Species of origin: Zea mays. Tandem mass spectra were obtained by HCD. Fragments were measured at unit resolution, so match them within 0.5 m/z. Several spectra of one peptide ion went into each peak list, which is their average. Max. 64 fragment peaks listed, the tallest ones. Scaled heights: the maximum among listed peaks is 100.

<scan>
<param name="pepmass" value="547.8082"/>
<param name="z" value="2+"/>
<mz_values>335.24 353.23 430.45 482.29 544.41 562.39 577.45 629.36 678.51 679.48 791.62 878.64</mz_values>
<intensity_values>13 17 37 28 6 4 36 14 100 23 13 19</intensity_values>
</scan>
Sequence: ESSITFIIGK, probability 99%
Modified residues: none; Formula: C50H83N11O16; Matched intensity: 73%
Fragment assignments:
430.45: y4
577.45: y5
678.51: y6
679.48: y6 13C
791.62: y7
878.64: y8